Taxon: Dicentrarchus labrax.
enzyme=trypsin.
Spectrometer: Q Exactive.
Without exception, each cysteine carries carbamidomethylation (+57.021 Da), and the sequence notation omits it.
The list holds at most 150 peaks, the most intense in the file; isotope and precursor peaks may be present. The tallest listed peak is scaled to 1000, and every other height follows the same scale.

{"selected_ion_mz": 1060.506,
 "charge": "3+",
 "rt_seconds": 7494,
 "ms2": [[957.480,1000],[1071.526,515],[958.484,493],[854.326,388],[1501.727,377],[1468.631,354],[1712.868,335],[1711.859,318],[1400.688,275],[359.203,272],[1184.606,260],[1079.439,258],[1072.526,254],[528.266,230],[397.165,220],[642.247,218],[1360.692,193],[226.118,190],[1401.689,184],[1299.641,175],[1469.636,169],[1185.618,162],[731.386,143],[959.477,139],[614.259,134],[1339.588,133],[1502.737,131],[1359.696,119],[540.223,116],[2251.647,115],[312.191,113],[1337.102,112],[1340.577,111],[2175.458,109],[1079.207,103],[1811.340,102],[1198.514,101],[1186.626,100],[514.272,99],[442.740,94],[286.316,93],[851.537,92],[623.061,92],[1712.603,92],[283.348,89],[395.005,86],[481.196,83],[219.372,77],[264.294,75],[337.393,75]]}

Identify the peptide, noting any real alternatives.
MQHMNPDPQFIEPITTDINPECLVSPR
Probability: 0.99
Could also be: none close

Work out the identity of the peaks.
int(PQ): 226.118
int(PIT): 312.191
y3: 359.203
b3: 397.165
int(PITTD): 528.266
b9^2+: 540.223
b5: 642.247
y6: 731.386
b7: 854.326
y8: 957.480
y8 isotope: 958.484
y9: 1071.526
y9 isotope: 1072.526
b9: 1079.439
y10: 1184.606
y10 isotope: 1185.618
y10 2nd isotope: 1186.626
y11: 1299.641
b11: 1339.588
y12: 1400.688
y12 isotope: 1401.689
b12: 1468.631
b12 isotope: 1469.636
y13: 1501.727
y13 isotope: 1502.737
y15: 1711.859
y15 isotope: 1712.868

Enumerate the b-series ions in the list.
b3, b5, b7, b9, b11 and b12.

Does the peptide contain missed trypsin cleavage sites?
No site was missed.

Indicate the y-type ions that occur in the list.
y3, y6, y8, y9, y10, y11, y12, y13 and y15.